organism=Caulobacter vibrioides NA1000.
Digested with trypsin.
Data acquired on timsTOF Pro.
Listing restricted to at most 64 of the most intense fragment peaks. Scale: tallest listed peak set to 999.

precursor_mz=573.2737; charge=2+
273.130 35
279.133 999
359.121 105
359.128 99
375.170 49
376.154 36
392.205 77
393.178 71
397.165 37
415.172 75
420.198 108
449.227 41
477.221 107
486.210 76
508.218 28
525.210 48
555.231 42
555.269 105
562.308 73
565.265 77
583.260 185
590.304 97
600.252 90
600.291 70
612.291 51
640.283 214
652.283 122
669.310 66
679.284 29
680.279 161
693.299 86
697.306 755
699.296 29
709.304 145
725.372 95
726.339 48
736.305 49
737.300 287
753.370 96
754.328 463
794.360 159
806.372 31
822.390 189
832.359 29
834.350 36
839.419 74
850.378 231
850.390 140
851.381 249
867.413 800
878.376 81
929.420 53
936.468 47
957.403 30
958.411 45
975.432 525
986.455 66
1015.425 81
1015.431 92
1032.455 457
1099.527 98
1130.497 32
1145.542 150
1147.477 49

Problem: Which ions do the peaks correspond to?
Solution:
279.133: y(2) +PY
393.178: y(3) +N
693.299: y(5) +HY
878.376: y(7) +GQ
975.432: y(8) +P
1032.455: y(9) +G
590.304: b(6)
753.370: b(7) +Y
867.413: b(8) +N
376.154: y(3)-NH3
958.411: y(8)-NH3
1015.425: y(9)-NH3
508.218: y(9)-NH3^2+
850.390: b(8)-NH3
562.308: a(6)
725.372: a(7)
839.419: a(8)
1145.542: p
415.172: HYN internal
420.198: PGQH internal
486.210: GQHY internal
583.260: PGQHY internal
697.306: PGQHYN internal

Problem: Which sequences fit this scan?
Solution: IGPGQHYNPY (very high)

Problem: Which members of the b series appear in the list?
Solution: b6, b7 and b8.

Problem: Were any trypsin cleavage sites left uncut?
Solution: It has none.